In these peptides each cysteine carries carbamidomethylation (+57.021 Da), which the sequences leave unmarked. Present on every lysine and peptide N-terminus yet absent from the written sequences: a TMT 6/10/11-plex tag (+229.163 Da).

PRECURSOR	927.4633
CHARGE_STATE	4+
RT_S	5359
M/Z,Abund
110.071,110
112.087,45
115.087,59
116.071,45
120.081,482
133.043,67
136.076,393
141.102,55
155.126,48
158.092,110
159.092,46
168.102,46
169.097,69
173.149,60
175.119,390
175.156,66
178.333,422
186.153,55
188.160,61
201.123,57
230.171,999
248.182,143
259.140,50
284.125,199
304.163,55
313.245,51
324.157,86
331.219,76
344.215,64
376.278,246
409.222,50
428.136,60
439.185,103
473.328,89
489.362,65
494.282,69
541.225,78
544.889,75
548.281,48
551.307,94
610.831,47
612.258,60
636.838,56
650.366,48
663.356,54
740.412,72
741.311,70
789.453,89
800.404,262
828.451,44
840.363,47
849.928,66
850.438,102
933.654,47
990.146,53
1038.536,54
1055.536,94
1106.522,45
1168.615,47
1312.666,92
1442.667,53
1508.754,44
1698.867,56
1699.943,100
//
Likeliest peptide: TYGVRPSTETYDVYCFVDRLEGEVFFATR (prob. 90%)
Calculated mass: 3705.7976 Da; Precursor error: +7.1 ppm; Cleavages seen: 11 of 28; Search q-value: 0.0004; Organism: Homo sapiens; Neutral mass: 3705.824 Da
What each peak is:
- imm. R-NH3, 112.087
- imm. F, 120.081
- imm. C(cam), 133.043
- imm. Y, 136.076
- y(1)-NH3, 158.092
- y(1), 175.119
- tag ion, 230.171
- y(2)-NH3, 259.140
- b(1), 331.219
- b(2), 494.282
- b(3), 551.307
- b(9)++, 610.831
- b(4), 650.366
- y(6), 740.412
- b(5)-NH3, 789.453
- b(12)++, 800.404
- b(13)++, 849.928
- y(9), 1055.536
- y(10), 1168.615
- y(24)-NH3++, 1442.667
- b(13), 1698.867

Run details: This sample is of Homo sapiens origin. Lower extremity artery tissue from amputations; proteins digested and TMT6-labelled, pooled, analysed by LC-MS/MS on a TripleTOF 5600 with a 95 min gradient, two repeat injections. Experimental condition: material: lower extremity artery. The enzyme used for digestion was trypsin. Precursors were fragmented using HCD; instrument: TripleTOF 5600.